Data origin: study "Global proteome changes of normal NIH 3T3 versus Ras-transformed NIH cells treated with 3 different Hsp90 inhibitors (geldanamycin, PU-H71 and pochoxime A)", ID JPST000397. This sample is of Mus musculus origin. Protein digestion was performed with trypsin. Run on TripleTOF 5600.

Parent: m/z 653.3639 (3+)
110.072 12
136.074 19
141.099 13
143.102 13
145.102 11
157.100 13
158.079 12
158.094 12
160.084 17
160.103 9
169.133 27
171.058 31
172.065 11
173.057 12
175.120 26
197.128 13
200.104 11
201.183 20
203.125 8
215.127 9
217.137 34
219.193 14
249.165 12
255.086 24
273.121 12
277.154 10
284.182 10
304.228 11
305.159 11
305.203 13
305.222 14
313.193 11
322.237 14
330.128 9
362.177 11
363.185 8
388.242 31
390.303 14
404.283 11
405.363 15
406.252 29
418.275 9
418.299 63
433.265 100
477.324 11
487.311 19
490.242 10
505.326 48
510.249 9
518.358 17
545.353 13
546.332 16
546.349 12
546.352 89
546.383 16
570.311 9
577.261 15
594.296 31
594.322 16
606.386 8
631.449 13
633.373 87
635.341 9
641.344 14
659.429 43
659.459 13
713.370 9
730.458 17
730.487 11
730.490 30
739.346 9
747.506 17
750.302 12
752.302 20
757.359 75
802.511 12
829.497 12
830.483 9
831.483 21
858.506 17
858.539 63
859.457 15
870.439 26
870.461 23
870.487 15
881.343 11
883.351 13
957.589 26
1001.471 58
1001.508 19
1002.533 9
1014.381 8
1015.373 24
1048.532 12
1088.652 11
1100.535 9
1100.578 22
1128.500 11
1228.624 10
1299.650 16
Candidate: (itraq8)-QLIAQVMLYSQGFR, 0.99
PTMs: an iTRAQ 8-plex tag on the N-terminus
Theoretical neutral mass: 1957.0762 Da
Precursor mass error: -3.2 ppm
Share of listed intensity explained: 36%
Bond coverage: 10 of 13
Taxon: Mus musculus
Measured neutral mass: 1957.070 Da
Residues whose order the peaks leave open: S10-F13
Assignments: 136.074 [immonium Y], 158.094 [y1-NH3], 175.120 [y1], 305.159 [y2-NH3], 362.177 [y3-NH3], 433.265 [b1], 490.242 [y4-NH3], 518.358 [a2], 546.352 [b2], 577.261 [y5-NH3], 594.296 [y5], 631.449 [a3], 659.429 [b3], 730.487 [b4], 739.346 [y6-H2O], 757.359 [y6], 858.539 [b5], 870.439 [y7], 957.589 [b6], 1001.471 [y8], 1088.652 [b7], 1100.535 [y9], 1228.624 [y10], 1299.650 [y11]